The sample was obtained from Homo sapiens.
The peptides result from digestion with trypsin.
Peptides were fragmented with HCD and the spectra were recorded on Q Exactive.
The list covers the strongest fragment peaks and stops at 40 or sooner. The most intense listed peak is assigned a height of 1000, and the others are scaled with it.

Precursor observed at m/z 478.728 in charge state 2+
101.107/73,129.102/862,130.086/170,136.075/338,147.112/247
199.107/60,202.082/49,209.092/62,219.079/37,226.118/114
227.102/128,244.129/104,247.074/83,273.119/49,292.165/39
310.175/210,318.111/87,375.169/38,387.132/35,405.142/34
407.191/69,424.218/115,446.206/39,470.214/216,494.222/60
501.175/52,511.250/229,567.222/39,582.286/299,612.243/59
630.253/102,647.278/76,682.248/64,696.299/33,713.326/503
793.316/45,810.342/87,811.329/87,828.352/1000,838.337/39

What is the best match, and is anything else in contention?
1) KDMASNYK (99%)

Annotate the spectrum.
m/z 101.107: a(1)
m/z 129.102: y(1)-H2O
m/z 130.086: y(1)-NH3
m/z 136.075: imm. Y
m/z 147.112: y(1)
m/z 202.082: internal-SN
m/z 219.079: internal-DM-CO
m/z 226.118: b(2)-H2O
m/z 227.102: b(2)-NH3
m/z 244.129: b(2)
m/z 247.074: internal-DM
m/z 273.119: internal-ASN
m/z 292.165: y(2)-H2O
m/z 310.175: y(2)
m/z 318.111: internal-DMA
m/z 375.169: b(3)
m/z 405.142: internal-DMAS
m/z 407.191: y(3)-NH3
m/z 424.218: y(3)
m/z 446.206: b(4)
m/z 470.214: parent-NH3++
m/z 494.222: y(4)-NH3
m/z 511.250: y(4)
m/z 582.286: y(5)
m/z 630.253: b(6)-NH3
m/z 647.278: b(6)
m/z 696.299: y(6)-NH3
m/z 713.326: y(6)
m/z 793.316: b(7)-NH3
m/z 810.342: b(7)
m/z 811.329: y(7)-NH3
m/z 828.352: y(7)

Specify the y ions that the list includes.
y1, y2, y3, y4, y5, y6 and y7.

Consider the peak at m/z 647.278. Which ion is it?
m/z 647.278 is b(6): the first 6 residues (KDMASN), charge 1+.